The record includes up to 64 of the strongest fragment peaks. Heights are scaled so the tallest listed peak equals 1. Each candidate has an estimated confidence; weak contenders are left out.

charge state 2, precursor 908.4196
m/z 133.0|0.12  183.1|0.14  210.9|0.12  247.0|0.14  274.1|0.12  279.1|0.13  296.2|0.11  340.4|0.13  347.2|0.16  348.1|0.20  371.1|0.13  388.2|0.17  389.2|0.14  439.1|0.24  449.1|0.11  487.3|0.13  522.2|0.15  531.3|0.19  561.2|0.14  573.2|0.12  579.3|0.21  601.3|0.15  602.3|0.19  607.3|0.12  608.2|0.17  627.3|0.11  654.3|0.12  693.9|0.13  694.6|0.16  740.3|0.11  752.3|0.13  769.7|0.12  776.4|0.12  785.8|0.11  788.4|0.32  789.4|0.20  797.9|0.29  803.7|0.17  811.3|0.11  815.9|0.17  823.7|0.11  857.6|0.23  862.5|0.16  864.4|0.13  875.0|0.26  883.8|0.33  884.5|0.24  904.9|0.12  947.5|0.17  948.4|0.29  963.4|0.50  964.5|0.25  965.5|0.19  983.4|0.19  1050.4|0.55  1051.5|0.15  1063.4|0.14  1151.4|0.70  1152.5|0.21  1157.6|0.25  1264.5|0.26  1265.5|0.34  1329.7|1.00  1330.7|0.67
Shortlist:
1) YDC(cam)LLTSPNATFSGNR (90%)
Modifications: carbamidomethylation on C3 | Cleavages seen: 7 of 15 | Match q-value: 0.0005 | Protein match: Carbohydrate-selective porin OprB (Tery_4515, Q10W74) | Taxon: Trichodesmium erythraeum | Residues whose order the peaks leave open: Y1-D2, P8-N9, A10-R16
Annotated peaks:
m/z 279.1: b2
m/z 439.1: b3
m/z 752.3: y7
m/z 963.4: y9
m/z 964.5: y9 M+1
m/z 1050.4: y10
m/z 1051.5: y10 M+1
m/z 1151.4: y11
m/z 1152.5: y11 M+1
m/z 1264.5: y12

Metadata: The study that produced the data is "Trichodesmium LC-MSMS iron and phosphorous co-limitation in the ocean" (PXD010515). The sample under study is from Trichodesmium erythraeum IMS101. Recorded for this sample: strain: IMS101. Proteins were cut into peptides with trypsin. MS/MS acquired on Orbitrap Fusion. Expect fragment mass errors of up to 0.5 m/z.